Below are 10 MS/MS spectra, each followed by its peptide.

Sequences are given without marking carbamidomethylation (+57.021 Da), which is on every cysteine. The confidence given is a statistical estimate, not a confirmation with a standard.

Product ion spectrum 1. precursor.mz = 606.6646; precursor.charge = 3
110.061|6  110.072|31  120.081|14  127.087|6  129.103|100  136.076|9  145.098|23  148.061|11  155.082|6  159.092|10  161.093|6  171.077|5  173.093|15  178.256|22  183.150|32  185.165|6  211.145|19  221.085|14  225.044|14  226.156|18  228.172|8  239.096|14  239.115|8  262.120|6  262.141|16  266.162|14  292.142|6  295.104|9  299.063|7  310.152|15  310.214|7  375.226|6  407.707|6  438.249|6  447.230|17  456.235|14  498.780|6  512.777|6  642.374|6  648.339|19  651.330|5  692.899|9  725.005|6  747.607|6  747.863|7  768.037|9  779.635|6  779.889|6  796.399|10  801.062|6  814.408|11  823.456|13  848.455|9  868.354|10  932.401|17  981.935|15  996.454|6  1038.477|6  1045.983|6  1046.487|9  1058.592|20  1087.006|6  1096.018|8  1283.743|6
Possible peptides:
1. ATNFTPKPITVSWLKD (prob. 99%)
PTMs: none
Molecular formula: C85H132N20O24
Bond coverage: 8 of 15
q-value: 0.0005
Termini: one end was not made by the enzyme
Peak assignments: a2+ (145.098), y9+ (1058.592), y5+ (648.339), y2+ (262.141), b2+ (173.093), imm(F) (120.081), y14++ (823.456), imm(W) (159.092), y7+ (848.455), y12++ (692.899), b2-H2O+ (155.082), y11++ (642.374), y11+ (1283.743), y3+ (375.226)

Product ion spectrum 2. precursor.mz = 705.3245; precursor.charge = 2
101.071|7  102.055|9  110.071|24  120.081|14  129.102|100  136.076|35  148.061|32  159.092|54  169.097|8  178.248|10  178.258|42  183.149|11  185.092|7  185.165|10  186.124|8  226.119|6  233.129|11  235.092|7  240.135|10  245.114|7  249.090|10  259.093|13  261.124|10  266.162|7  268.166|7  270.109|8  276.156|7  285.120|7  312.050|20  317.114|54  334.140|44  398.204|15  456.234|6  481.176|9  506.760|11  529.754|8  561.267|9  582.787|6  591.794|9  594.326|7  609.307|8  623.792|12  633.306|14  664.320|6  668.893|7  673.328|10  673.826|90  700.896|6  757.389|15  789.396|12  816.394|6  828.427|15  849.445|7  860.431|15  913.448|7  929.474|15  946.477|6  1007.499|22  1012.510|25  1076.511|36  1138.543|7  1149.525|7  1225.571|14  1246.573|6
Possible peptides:
1. YPGDKPVATM[Oxidation]WE (prob. 99%)
PTMs: oxidation on M10
Molecular formula: C64H92N14O20S
Bond coverage: 8 of 11
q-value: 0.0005
Taxon: Staphylococcus aureus
Termini: one end was not made by the enzyme
Peak assignments: imm(W) (159.092), y2+ (334.140), b10+ (1076.511), imm(Y) (136.076), y1+ (148.061), b10-CH4SO+ (1012.510), b8+ (828.427), b7+ (757.389), b9+ (929.474), internal PGDK (398.204), y11++ (623.792), a2+ (233.129), precursor-CH4SO++ (673.328), b2+ (261.124), imm(E) (102.055), y3+ (481.176), b5+ (561.267), y11-CH4SO++ (591.794), b10-H2O++ (529.754), internal PGD (270.109), internal PGDKPV (594.326), y10+ (1149.525), internal PVA (268.166), b9-H2O++ (456.234), y11+ (1246.573)

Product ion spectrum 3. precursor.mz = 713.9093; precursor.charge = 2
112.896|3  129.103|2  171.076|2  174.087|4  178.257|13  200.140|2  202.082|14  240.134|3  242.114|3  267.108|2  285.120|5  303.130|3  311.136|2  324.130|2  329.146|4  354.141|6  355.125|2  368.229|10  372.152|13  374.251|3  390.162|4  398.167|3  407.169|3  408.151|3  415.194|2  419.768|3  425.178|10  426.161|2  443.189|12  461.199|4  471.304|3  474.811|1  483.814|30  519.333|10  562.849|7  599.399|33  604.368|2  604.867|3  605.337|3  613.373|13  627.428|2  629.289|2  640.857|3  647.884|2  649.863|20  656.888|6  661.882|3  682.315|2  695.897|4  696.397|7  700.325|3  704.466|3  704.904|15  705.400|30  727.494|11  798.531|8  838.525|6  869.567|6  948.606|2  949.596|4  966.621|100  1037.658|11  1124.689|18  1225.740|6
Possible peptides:
1. NSTSAPAAKPKRAK (prob. 99%)
PTMs: none
Molecular formula: C60H107N21O19
Bond coverage: 12 of 13
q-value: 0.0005
Taxon: Homo sapiens
Termini: one end was not made by the enzyme
Peak assignments: y9+ (966.621), y5+ (599.399), precursor-NH3++ (705.400), y9++ (483.814), y11+ (1124.689), precursor-H2O++ (704.904), b2+ (202.082), b4-H2O+ (372.152), y12++ (613.373), b5-H2O+ (443.189), y10+ (1037.658), y6+ (727.494), internal PAAK (368.229), y10++ (519.333), y7+ (798.531), y11++ (562.849), y13++ (656.888), y8+ (869.567), y12+ (1225.740), b3-H2O+ (285.120), y9-NH3+ (949.596), a2+ (174.087), b5+ (461.199), b4+ (390.162), y3+ (374.251), b3+ (303.130), y12-H2O++ M+1 (604.867), b12++ (605.337), b13++ (640.857), internal APA (240.134), b8+ (700.325), y12-H2O++ (604.368), b8-H2O+ (682.315), y13-H2O++ (647.884), y1-H2O+ (129.103), y2-H2O+ (200.140), b7+ (629.289)

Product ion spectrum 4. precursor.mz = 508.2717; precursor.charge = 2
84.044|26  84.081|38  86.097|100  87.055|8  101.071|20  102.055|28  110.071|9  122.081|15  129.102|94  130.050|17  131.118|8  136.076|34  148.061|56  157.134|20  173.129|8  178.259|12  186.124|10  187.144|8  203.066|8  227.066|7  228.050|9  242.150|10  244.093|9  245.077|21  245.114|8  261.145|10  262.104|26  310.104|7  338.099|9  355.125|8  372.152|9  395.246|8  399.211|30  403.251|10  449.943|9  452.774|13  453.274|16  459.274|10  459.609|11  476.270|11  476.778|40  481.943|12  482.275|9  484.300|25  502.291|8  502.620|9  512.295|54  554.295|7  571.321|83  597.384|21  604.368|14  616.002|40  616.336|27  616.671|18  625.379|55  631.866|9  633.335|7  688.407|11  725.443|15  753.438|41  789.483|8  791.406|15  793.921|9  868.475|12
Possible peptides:
1. RNQILQNE via the M+1 peak (prob. 99%)
PTMs: none
Molecular formula: C41H71N15O15
Bond coverage: 5 of 7
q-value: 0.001
Taxon: Homo sapiens
Peak assignments: imm(L/I) (86.097), y1+ (148.061), b5+ (625.379), b4+ (512.295), b6+ (753.438), b3+ (399.211), imm(E) (102.055), y5+ (616.336), imm(E-H2O) (84.044), y2+ (262.104), a4+ (484.300), a5+ (597.384), y2-NH3+ (245.077), imm(Q) (101.071), y1-H2O+ (130.050), a6+ (725.443), y3-H2O+ (372.152), y2-H2O+ (244.093), imm(N) (87.055)

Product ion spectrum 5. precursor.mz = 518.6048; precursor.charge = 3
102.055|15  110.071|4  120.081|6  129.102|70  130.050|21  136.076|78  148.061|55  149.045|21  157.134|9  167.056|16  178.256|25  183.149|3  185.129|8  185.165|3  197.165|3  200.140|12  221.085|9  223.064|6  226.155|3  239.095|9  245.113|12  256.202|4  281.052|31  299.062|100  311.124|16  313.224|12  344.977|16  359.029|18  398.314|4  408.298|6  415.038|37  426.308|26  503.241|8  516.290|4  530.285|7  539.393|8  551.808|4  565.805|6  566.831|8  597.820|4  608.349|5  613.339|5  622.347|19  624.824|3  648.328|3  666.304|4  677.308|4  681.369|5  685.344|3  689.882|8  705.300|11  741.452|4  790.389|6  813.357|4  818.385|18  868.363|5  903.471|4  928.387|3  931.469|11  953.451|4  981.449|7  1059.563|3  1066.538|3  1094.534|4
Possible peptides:
1. LAKILSDMRSQYE (prob. 99%)
PTMs: none
Molecular formula: C67H112N18O22S
Bond coverage: 8 of 12
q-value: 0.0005
Taxon: Homo sapiens
Termini: one end was not made by the enzyme
Peak assignments: imm(Y) (136.076), y1+ (148.061), b4+ (426.308), y1-H2O+ (130.050), b11++ (622.347), y2+ (311.124), imm(E) (102.055), b3+ (313.224), a2+ (157.134), b2+ (185.129), internal MRSQ (503.241), b5+ (539.393), b4-H2O+ (408.298), b11-H2O++ (613.339), y6+ (813.357), b7+ (741.452), a4+ (398.314), y11++ (685.344), y7+ (928.387)

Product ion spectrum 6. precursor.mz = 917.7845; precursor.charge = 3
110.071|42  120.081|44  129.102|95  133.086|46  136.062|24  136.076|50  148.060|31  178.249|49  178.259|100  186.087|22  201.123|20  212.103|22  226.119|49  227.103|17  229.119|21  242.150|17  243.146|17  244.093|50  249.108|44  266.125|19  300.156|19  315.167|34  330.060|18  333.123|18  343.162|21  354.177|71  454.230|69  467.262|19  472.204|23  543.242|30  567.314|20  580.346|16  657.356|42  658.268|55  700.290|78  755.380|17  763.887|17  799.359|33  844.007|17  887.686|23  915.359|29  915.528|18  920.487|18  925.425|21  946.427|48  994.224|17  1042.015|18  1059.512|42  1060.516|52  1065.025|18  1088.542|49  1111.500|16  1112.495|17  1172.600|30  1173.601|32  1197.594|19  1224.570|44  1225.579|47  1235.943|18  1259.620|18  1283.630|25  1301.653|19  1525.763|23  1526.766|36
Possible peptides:
1. AGDVEADPGLADLPQQLLFVHQGETE via the M+2 peak (prob. 99%)
PTMs: none
Molecular formula: C120H185N31O43
Bond coverage: 15 of 25
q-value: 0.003
Taxon: Homo sapiens
Peak assignments: y6+ (700.290), internal PQQ (354.177), internal DLPQ (454.230), b7+ (658.268), y9+ M+1 (1060.516), b3+ (244.093), y8+ (946.427), b13+ M+1 (1225.579), b13+ (1224.570), y2+ (249.108), imm(F) (120.081), y9+ (1059.512), imm(H) (110.071), y13+ M+1 (1526.766), a4+ (315.167), y7+ (799.359), y10+ M+1 (1173.601), y1+ (148.060), b6+ (543.242), y10+ (1172.600), y11-NH3+ (1283.630), b5+ (472.204), y13+ (1525.763), b4+ (343.162), b10+ (925.425), internal PGLADL (567.314), internal VEA (300.156), b25++ (1301.653), internal LPQQ (467.262), internal GLA (242.150), b12+ M+1 (1112.495), internal PQQLL (580.346), b12+ (1111.500)

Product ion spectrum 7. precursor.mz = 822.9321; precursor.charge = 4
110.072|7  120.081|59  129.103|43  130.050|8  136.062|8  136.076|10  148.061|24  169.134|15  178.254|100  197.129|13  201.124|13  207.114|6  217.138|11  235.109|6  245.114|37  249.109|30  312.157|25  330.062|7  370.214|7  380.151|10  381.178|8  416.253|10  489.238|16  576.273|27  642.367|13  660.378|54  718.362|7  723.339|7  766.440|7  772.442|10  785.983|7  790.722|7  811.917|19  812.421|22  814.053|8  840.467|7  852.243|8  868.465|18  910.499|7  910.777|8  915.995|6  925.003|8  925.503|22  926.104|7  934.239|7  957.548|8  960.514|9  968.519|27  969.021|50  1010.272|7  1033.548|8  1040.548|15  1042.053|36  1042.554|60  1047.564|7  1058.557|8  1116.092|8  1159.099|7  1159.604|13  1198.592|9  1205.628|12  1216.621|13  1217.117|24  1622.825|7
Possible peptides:
1. MLKTSVPVDSFFSLLTSERVAKQFPVMTE via the M+1 peak (prob. 99%)
PTMs: none
Molecular formula: C149H239N35O44S2
Bond coverage: 14 of 28
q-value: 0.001
Taxon: Homo sapiens
Peak assignments: y18++ M+1 (1042.554), imm(F) (120.081), b6+ (660.378), y17++ M+1 (969.021), y18++ (1042.053), y2+ (249.109), y17++ (968.519), y5+ (576.273), internal PVD (312.157), y1+ (148.061), y21++ M+1 (1217.117), y14++ M+1 (812.421), y16++ M+1 (925.503), y14++ (811.917), y15++ (868.465), b10-H2O+ (1040.548), internal VP-CO (169.134), b6-H2O+ (642.367), internal SL (201.124), internal VP (197.129), y20++ M+1 (1159.604), y21++ (1216.621), b11+ (1205.628), a2+ (217.138), internal KTSV (416.253), y3+ (380.151), y18-NH3++ (1033.548), y1-H2O+ (130.050), b10+ (1058.557), y16++ (925.003), y20++ (1159.099), b7-H2O++ (370.214), y6+ (723.339), y14+ (1622.825), b28+++ (1047.564), y16-H2O++ (915.995), internal SF (235.109), internal SF-CO (207.114)

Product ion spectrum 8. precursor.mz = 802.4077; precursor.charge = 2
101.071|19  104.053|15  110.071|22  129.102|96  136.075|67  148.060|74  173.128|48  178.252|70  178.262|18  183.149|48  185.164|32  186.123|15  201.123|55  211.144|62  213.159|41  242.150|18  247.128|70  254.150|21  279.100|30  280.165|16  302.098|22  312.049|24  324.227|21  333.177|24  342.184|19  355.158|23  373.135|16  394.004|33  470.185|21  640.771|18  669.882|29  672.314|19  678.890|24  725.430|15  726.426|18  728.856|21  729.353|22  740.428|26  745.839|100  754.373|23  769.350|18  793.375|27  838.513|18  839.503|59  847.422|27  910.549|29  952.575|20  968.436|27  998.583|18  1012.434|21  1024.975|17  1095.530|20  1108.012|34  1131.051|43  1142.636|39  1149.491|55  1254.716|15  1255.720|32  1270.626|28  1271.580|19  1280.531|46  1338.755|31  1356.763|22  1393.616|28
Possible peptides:
1. LGGKSPSIVLADADME via the M+1 peak (prob. 85%)
2. none of these (prob. 15%)
PTMs: none
Molecular formula: C68H115N17O25S
Bond coverage: 5 of 15
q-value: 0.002
Taxon: Homo sapiens
Peak assignments: y1+ (148.060), b9+ (839.503), y2+ (279.100), b8+ (740.428), b10+ (952.575), imm(M) (104.053)

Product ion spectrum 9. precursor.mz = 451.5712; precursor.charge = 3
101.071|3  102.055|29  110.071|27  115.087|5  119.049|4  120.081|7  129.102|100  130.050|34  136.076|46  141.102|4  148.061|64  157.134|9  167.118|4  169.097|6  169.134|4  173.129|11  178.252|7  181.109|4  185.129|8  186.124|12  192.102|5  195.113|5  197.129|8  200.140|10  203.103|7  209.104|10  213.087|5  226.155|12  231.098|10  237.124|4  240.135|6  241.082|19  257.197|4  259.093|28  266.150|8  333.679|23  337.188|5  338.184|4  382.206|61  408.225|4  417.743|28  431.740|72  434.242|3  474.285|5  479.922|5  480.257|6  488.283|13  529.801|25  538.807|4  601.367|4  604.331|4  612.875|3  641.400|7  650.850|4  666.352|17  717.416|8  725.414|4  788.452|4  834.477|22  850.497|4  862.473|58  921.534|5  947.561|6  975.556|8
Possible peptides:
1. HAVRMAPVITEE (prob. 99%)
PTMs: none
Molecular formula: C58H97N17O18S
Bond coverage: 7 of 11
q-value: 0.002
Taxon: Homo sapiens
Termini: one end was not made by the enzyme
Peak assignments: b8++ (431.740), y1+ (148.061), b7++ (382.206), b8+ (862.473), y1-H2O+ (130.050), imm(E) (102.055), y2-H2O+ (259.093), imm(H) (110.071), b10-H2O++ (529.801), b6++ (333.679), a8+ (834.477), b6+ (666.352), b9++ (488.283), internal TE (231.098), b2+ (209.104), internal PV (197.129), b9+ (975.556), internal TE-CO (203.103), internal AP (169.097), a9+ (947.561), internal TE-H2O (213.087), internal AP-CO (141.102), internal PV-CO (169.134), b10++ (538.807), a2+ (181.109)

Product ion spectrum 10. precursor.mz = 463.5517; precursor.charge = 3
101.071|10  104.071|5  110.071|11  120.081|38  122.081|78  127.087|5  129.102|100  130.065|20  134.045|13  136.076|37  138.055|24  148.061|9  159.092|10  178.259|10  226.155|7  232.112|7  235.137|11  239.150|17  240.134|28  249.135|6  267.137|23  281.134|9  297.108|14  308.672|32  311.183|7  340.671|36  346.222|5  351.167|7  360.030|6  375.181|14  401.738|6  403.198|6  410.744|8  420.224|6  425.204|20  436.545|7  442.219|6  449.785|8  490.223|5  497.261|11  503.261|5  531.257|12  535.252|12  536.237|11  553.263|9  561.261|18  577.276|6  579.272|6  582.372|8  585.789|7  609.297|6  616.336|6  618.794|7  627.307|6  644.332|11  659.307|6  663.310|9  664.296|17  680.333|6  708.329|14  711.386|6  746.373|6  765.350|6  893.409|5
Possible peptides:
1. AM[Oxidation]RWFQQKYD (prob. 99%)
PTMs: oxidation on M2
Molecular formula: C63H89N17O17S
Bond coverage: 9 of 9
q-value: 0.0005
Taxon: Homo sapiens
Termini: one end was not made by the enzyme
Peak assignments: imm(F) (120.081), imm(Y) (136.076), y3+ (425.204), b4+ (561.261), y5-NH3+ (664.296), y2+ (297.108), b5+ (708.329), b3+ (375.181), y1+ (134.045), y4-H2O+ (535.252), y4-NH3+ (536.237), b4-CH4SO+ (497.261), b5-CH4SO+ (644.332), imm(Q) (101.071), imm(W) (159.092), y4+ (553.263), b4++ (281.134), y5-H2O+ (663.310), b3-CH4SO+ (311.183), y8++ (585.789), internal QKY (420.224), precursor-CH4SO+++ (442.219), a5+ (680.333), y9++ (659.307), y8-NH3++ (577.276), y9-CH4SO++ (627.307), internal M[Oxidation]RW (490.223)

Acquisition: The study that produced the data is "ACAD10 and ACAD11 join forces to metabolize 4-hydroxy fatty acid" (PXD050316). The sample was sourced from Homo sapiens. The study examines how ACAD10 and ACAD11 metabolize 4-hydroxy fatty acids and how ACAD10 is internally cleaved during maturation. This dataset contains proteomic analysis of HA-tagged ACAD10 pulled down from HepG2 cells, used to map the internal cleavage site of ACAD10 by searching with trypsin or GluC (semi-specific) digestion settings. Recorded for this sample: material: cell lysate affinity pull-down; extract: anti-HA pull-down. Cleaved with Glu-C. The measurements used Orbitrap Fusion Lumos as the mass spectrometer and HCD for fragmentation.